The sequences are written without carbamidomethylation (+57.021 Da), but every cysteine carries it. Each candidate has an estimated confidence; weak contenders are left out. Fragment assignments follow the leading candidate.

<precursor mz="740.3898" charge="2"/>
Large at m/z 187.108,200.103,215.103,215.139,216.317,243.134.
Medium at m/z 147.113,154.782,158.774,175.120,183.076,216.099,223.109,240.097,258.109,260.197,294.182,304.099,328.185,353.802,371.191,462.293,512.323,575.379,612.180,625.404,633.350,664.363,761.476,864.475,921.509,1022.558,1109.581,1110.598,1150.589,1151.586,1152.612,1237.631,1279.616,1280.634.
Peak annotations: y1 147.113, a2 215.139, b2 243.134, y2 260.197, b3 371.191, y4 462.293, y5 575.379, y7 761.476, y8 921.509, y9 1022.558, y10 1109.581
Best hit: LEQSTCSVITTLK [very high]
Precursor error: +0.0 ppm
Matched intensity: 31%
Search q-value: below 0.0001
Protein match: WD repeat and FYVE domain-containing protein 1 (WDFY1, Q2KIY3)
Location: 184-196
Precursor neutral mass: 1478.765 Da

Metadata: The sample derives from Bos taurus. Experimental condition: material: anterior pituitary; time: 21 weeks of age. The protease here was trypsin. Fragmentation was carried out by HCD, with Q Exactive HF as the instrument.